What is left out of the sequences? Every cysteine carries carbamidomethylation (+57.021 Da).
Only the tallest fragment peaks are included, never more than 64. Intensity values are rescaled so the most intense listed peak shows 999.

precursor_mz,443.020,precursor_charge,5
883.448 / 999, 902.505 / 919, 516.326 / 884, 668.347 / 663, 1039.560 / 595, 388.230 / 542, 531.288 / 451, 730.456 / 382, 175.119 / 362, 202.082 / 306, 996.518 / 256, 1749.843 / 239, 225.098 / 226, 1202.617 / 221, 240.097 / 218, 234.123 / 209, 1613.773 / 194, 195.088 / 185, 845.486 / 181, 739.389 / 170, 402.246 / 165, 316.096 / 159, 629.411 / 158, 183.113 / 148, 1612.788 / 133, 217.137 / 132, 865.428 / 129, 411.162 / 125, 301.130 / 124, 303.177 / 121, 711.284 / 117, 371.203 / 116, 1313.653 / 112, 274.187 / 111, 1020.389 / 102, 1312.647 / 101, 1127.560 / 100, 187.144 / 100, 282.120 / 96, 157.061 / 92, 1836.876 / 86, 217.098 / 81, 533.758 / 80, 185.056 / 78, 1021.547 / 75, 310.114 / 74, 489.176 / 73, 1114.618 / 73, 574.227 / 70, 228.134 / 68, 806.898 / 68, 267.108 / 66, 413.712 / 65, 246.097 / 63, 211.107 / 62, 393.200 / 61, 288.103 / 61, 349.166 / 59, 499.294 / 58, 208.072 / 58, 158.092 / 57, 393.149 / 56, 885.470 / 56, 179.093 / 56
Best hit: LNFSHGSHEYHGDTIKNVR
Est. probability: 99%
Competing matches: none
PTMs: none; Intensity explained: 52%; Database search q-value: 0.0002; Measured neutral mass: 2210.064 Da; Residues whose order the peaks leave open: L1-N2, G6-E9
Peak annotations: y1-NH3 at 158.09 | y1 at 175.12 | int(HG) at 195.09 | b2-NH3 at 211.11 | int(SH) at 225.10 | b2 at 228.13 | int(HE) at 267.11 | y2 at 274.19 | int(SHG) at 282.12 | int(YH) at 301.13 | int(HGD) at 310.11 | y3-NH3 at 371.20 | y3 at 388.23 | int(GSHE) at 411.16 | y4-NH3 at 499.29 | y4 at 516.33 | y5 at 629.41 | y6 at 730.46 | y14++ at 806.90 | y7 at 845.49 | y8-NH3 at 885.47 | y8 at 902.51 | y9-H2O at 1021.55 | y9 at 1039.56 | y10 at 1202.62 | y11-H2O at 1313.65 | y14 at 1612.79 | y15 at 1749.84 | y16 at 1836.88
Likely interfering peptide: SNMLGSAHEVQR (3+), giving b2 at 202.08 | y2 at 303.18 | y3 at 402.25 | y4 at 531.29 | y5 at 668.35 | y6 at 739.39 | y9 at 996.52 | y10 at 1127.56

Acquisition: Experimental condition: organism: Carassius carassius. For digestion, trypsin was used. Data acquired on Q Exactive.